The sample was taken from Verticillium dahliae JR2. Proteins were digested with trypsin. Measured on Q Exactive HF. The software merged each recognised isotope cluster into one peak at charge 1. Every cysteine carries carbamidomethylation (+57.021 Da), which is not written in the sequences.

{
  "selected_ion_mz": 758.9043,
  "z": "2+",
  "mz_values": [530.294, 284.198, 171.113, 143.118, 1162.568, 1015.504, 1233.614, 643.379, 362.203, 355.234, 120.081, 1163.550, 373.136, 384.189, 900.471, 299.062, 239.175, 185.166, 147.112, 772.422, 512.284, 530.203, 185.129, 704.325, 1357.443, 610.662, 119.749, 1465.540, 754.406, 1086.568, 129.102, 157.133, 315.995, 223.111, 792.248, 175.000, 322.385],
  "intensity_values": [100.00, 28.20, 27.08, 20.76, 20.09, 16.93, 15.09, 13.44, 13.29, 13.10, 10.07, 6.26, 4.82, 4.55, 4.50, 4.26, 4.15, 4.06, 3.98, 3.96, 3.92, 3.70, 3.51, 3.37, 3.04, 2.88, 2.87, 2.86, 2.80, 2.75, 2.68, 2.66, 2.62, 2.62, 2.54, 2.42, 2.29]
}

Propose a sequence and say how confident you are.
AVIAFDQEIPASQK
Match confidence: 99%

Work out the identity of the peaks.
120.081 → Imm-F
129.102 → y1-H2O
143.118 → a2
147.112 → y1
157.133 → int(IA-CO)
171.113 → b2
185.129 → int(IA)
284.198 → b3
355.234 → b4
362.203 → y3
373.136 → int(DQE)
384.189 → int(PASQ)
512.284 → y5-H2O
530.294 → y5
643.379 → y6
754.406 → y7-H2O
772.422 → y7
900.471 → y8
1015.504 → y9
1162.568 → y10
1233.614 → y11

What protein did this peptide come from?
Aminopeptidase (BJF96_g538, A0AA44WRC2), residues 86 to 99; it is shared, with other genes numbering 1.

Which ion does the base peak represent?
m/z 530.294 is y5: the last 5 residues (PASQK), charge 1+.